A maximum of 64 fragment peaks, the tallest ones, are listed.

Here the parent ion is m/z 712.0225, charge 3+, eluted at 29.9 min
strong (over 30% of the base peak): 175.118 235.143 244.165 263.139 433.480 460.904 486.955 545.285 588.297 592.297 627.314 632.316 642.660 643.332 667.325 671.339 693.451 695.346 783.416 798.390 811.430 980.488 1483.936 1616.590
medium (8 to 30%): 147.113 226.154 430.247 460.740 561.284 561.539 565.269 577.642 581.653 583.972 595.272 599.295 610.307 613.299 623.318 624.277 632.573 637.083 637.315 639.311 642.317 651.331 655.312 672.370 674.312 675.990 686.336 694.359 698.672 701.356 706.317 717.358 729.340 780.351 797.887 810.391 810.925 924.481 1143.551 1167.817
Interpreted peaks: 244.165 [y2]; 235.143 [a2]; 263.139 [b2]; 783.416 [b7]; 798.390 [b15-NH3++]; 695.346 [b6-NH3]; 980.488 [y9]; 667.325 [y12-H2O++]; 147.113 [y1]; 797.887 [b15-H2O++]; 460.740 [b8++]; 226.154 [y2-H2O]; 694.359 [y6]; 1143.551 [y10]; 623.318 [y5]
Assignment: YVVHNVAHAYGQTATFMPK (almost certain)
Molecular formula: C98H144N26O26S
Neutral mass: 2133.046 Da
Residues the ladder does not order: Y1-V2, V3-A7, G11-T13, T15-M17

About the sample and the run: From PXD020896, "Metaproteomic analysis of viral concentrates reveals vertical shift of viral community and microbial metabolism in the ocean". Metaproteomic study of seawater exoproteins (viral concentrates, 10 kDa to 0.2 µm) collected from the deep chlorophyll maximum (75 m), the upper mesopelagic (200 m) and the bathypelagic (3000 m) layers at one open-ocean station. It asks how viral and microbial extracellular proteins and their metabolic functions change with depth. Duplicate samples come from the chlorophyll maximum and single samples from each deeper layer. Sample details: organism: marine metagenome; material: seawater viral concentrate; extract: exoproteins 10 kDa to 0.2 µm, TCA/acetone precipitated. For digestion, trypsin was used. The fragmentation method was HCD, and the measurements were made on Q Exactive.